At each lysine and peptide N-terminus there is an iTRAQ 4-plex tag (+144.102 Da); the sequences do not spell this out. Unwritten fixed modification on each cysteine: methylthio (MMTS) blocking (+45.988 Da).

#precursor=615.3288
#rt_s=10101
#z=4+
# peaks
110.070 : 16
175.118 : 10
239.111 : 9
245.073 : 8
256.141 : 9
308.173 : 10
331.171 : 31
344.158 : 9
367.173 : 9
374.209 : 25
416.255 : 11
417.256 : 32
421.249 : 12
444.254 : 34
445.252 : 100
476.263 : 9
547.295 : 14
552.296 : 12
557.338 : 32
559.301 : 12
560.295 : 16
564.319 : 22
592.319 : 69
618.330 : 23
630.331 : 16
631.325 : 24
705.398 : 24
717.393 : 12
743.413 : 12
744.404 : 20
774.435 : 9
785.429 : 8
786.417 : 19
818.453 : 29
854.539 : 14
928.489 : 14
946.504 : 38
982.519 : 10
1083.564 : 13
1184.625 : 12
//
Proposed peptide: ATGAFILIDEVTHQTVAAGMIR (confidence 0.99)
Modified residues: only the fixed ones
Chemical formula: C106[13C]3H180N29[15N]O32S
Intensity explained: 61%
Neutral mass: 2457.286 Da
Residues the ladder does not order: A1-G3, L7-V11, G19-I21
Peak labels: imm H at 110.070, y1 at 175.118, int TH at 239.111, int DE at 245.073, int THQ at 367.173, b3 at 374.209, a4 at 417.256, b4 at 445.252, y4 at 476.263, y5 at 547.295, a5 at 564.319, b5 at 592.319, y6 at 618.330, b6 at 705.398, y7 at 717.393, y8 at 818.453, y9-18 at 928.489, y9 at 946.504, y10 at 1083.564, y11 at 1184.625

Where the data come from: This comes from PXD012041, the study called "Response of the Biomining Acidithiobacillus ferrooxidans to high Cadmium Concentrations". The biological material was derived from Acidithiobacillus ferrooxidans ATCC 53993. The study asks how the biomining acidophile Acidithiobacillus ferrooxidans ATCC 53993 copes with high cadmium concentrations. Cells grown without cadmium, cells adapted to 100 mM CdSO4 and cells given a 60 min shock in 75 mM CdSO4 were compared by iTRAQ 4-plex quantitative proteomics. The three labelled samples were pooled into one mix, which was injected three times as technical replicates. Conditions of this sample: strain: ATCC 53993; material: cells; itraq mix: control (114), adapted to 100 mM CdSO4 (115), 60 min shock in 75 mM CdSO4 (116). The protease used was trypsin. Acquisition instrument: TripleTOF 5600.